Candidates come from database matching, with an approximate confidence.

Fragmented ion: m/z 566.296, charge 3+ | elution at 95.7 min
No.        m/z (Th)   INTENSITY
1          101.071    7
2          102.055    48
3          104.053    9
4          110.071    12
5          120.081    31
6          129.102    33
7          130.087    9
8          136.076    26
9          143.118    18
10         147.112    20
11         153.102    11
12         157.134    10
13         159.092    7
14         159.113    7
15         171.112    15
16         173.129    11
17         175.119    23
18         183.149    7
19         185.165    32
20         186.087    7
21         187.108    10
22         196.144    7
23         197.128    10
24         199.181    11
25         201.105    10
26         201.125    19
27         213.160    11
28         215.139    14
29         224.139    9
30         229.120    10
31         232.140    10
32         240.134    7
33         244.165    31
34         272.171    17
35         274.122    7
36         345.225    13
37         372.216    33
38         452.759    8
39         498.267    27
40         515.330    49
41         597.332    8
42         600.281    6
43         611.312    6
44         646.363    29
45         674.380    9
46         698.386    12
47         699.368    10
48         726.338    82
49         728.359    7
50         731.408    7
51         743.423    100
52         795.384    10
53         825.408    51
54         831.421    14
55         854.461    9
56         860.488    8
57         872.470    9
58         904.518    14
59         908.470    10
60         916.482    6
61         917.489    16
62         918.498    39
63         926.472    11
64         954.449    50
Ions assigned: 175.12: y1, 232.14: y2, 345.23: y3, 515.33: y5, 646.36: y6, 743.42: y7, 372.22: y7^2, 872.47: y8, 611.31: b5, 726.34: b6, 825.41: b7, 954.45: b8, 854.46: y8-H2O, 102.06: a1, 143.12: int GI-CO, 171.11: int GI, 201.13: int DL-CO, 229.12: int DL, 104.05: imm M
Sequence: ERPDLDVEPMGILGR
P(correct): 0.70
Also possible: ERPDLDVEPMGLLGR (0.25)
I/L variants: identical fragment masses.
Neutral mass: 1695.866 Da

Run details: Digestion of the proteins employed trypsin. MS2 spectra: HCD, acquired on Orbitrap Exploris 480.